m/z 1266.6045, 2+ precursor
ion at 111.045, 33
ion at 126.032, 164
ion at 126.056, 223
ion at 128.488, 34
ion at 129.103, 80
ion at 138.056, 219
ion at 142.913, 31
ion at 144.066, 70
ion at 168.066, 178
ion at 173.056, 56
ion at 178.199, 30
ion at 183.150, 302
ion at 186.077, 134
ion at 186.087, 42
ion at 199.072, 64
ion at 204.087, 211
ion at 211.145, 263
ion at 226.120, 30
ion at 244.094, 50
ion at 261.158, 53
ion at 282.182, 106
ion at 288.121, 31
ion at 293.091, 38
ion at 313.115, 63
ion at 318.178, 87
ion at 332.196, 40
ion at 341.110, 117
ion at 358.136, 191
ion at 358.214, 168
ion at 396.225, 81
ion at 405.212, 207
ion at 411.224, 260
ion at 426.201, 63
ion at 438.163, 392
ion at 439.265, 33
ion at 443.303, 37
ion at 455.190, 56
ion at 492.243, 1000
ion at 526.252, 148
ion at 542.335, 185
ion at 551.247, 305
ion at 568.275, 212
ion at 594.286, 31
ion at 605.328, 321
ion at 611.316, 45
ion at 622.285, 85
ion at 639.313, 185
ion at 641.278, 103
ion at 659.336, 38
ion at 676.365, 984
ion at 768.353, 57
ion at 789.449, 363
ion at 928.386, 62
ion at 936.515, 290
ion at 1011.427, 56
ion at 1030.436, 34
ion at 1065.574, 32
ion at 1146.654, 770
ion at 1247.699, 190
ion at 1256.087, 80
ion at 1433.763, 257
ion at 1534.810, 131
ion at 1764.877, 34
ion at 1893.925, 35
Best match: N(+0.98)GANPLAEDDTGETPLFIAISSGNK
Assignment confidence: fairly confident, 90%
Modifications: deamidation on N1 | Error: -3.3 ppm | Protein: Uncharacterized protein (A0A913WVZ9) | Position in protein: 66-90 | Protein's organism: Exaiptasia diaphana | Neutral mass: 2531.194 Da
Annotation: y(2) = 261.158; y(3) = 318.178; y(4) = 405.212; y(5) = 492.243; y(6) = 605.328; y(7) = 676.365; y(8) = 789.449; y(9) = 936.515; y(11) = 1146.654; y(12) = 1247.699; y(14) = 1433.763; y(15) = 1534.810; y(17) = 1764.877; y(18) = 1893.925; b(2) = 173.056; b(3) = 244.094; b(4) = 358.136; b(5) = 455.190; b(6) = 568.275; b(7) = 639.313; b(8) = 768.353; y(1)-H2O = 129.103; y(7)-NH3 = 659.336; b(4)-NH3 = 341.110; b(5)-NH3 = 438.163; b(6)-NH3 = 551.247; b(7)-NH3 = 622.285; a(7) = 611.316; internal PL-CO = 183.150; internal AN = 186.087; internal PL = 211.145; internal PLA = 282.182; internal TGE = 288.121; internal FIA = 332.196; internal PLF = 358.214; internal ANPL = 396.225; internal PLAE = 411.224; internal PLAED = 526.252; internal PLFIA = 542.335; internal PLAEDD = 641.278

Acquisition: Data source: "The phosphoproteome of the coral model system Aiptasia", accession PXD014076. The sample derives from Exaiptasia diaphana. Experimental condition: material: whole anemones; extract: TiO2 phosphopeptide enrichment after high pH fractionation. The digesting enzyme was trypsin. Processing: isotope clusters collapsed and converted to charge 1; other peaks left as measured.